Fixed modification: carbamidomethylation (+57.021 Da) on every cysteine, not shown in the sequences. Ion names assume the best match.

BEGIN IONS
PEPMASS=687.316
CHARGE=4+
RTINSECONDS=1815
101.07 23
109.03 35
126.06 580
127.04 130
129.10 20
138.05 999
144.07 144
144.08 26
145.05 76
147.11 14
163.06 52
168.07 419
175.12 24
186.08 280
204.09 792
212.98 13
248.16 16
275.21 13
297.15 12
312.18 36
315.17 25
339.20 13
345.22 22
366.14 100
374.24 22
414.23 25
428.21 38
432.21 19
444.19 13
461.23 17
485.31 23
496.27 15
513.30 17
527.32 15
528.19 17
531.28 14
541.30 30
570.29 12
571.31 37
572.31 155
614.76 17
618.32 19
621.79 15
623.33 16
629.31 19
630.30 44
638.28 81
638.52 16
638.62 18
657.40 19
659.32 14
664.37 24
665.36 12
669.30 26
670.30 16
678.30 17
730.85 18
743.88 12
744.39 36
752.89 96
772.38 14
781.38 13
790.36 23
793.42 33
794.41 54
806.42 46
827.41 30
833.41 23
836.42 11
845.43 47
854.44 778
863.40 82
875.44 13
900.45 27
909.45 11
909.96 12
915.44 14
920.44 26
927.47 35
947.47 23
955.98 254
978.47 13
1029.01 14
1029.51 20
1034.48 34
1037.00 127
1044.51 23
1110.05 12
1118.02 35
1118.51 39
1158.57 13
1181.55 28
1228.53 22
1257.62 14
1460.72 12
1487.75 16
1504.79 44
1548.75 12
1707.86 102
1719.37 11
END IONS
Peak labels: 147.11: y1 +K, 248.16: y2 +T, 978.47: y9, 315.17: b3 +VSQ, 414.23: b4 +V, 527.32: b5 +L, 664.37: b6 +H, 793.42: b7 +E, 1044.51: b10 +GGH, 1158.57: b11 +N, 1257.62: b12 +V, 629.31: b12(2+), 129.10: y1-H2O, 297.15: b3-H2O, 833.41: b8-NH3, 138.05: oxonium HexNAc fragment, 144.07: oxonium HexNAc fragment, 168.07: oxonium HexNAc-2H2O, 186.08: oxonium HexNAc-H2O, 204.09: oxonium HexNAc, 366.14: oxonium HexHexNAc, 528.19: oxonium Hex2HexNAc, 752.89: Y0(2+), 854.44: Y1(2+), 927.47: Y1+Fuc(2+), 955.98: Y2(2+), 1029.01: Y2+Fuc(2+), 1037.00: Y3(2+), 1118.02: Y4(2+), 1504.79: Y0, 1707.86: Y1, 101.07: immonium Q, 1029.51: Y2+Fuc(2+) iso1
Sequence: VSQVLHEGGHN[+1241.4545]VTK 0.90
Modified residues: an N-glycan of composition HexNAc3Hex3Fuc1 on N11; Molecular formula: C112H184N24O55; Calculated monoisotopic mass: 2745.2339 Da; Explained intensity: 65%; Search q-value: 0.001

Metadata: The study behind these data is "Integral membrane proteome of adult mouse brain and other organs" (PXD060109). Origin (species): Mus musculus. Conditions of this sample: genotype: wild type; material: kidney; extract: integral membrane fraction (carbonate-extracted); time: adult. Protease for the digest: trypsin.